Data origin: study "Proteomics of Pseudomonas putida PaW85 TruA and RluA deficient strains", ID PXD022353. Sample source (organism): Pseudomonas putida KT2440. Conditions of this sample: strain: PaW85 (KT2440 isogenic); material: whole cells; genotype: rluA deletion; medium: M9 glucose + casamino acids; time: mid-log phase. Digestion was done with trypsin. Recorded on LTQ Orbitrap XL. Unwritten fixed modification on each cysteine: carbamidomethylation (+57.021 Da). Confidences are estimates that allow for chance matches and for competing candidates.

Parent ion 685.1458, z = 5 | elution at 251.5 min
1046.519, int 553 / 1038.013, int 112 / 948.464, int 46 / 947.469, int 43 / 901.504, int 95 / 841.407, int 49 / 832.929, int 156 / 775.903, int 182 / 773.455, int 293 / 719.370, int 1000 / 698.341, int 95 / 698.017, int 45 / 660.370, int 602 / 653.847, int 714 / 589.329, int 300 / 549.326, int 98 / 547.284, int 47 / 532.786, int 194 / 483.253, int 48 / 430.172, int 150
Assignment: GKDVFIIQPTCAPTNDNLMELVVMADAFRR (90%)
PTMs: only the fixed ones; Formula: C149H241N41O45S3; Monoisotopic mass: 3420.6992 Da; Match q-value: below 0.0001; Taxon: Pseudomonas putida; Observed mass: 3420.693 Da; Order taken from the database: G1-F5, P9-A12, P13-T14, N15-D16, V23-D26, A27-R30
What each peak is:
1046.519, int 553 "y18(2+)" / 1038.013, int 112 "y18-NH3(2+)" / 948.464, int 46 "y8-NH3" / 947.469, int 43 "y16(2+)" / 901.504, int 95 "b8" / 841.407, int 49 "unassigned" / 832.929, int 156 "y14(2+)" / 775.903, int 182 "y13(2+)" / 773.455, int 293 "b7" / 719.370, int 1000 "y12(2+)" / 698.341, int 95 "unassigned" / 698.017, int 45 "y18(3+)" / 660.370, int 602 "b6" / 653.847, int 714 "y11(2+)" / 589.329, int 300 "y10(2+)" / 549.326, int 98 "y4" / 547.284, int 47 "b5" / 532.786, int 194 "y9(2+)" / 483.253, int 48 "y8(2+)" / 430.172, int 150 "internal PTCA"